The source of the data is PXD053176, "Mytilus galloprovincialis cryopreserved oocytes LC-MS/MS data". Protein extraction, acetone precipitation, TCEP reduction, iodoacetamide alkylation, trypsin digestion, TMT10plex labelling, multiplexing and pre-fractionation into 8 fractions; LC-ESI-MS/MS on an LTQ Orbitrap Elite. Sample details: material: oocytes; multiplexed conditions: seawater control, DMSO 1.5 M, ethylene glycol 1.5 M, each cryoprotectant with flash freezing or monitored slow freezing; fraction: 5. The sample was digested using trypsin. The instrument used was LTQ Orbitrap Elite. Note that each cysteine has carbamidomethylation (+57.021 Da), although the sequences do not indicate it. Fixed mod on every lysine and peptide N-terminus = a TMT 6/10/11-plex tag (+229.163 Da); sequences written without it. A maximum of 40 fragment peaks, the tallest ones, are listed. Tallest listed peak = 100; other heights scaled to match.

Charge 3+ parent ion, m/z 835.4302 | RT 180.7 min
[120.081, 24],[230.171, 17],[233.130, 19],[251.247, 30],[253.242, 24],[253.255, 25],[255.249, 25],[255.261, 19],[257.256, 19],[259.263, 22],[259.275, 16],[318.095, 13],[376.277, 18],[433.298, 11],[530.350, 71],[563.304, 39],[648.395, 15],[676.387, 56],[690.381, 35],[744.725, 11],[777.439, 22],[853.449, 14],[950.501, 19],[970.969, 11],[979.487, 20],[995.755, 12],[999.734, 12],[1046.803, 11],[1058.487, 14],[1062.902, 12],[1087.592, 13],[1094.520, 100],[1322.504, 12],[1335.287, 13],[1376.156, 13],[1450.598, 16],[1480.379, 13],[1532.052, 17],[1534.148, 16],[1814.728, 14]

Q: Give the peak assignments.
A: {"b8": 1094.520, "y3": 530.350, "b4": 676.387, "b3": 563.304, "y4": 690.381, "Imm-F": 120.081, "b5": 777.439, "b7": 979.487, "y6": 950.501, "y1": 376.277, "intact tag": 230.171, "a4": 648.395, "y5": 853.449, "SDD internal": 318.095, "y2": 433.298}

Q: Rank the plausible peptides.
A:
- EFGITSDDLFSLPYCPGK - 99%

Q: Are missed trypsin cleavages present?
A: None.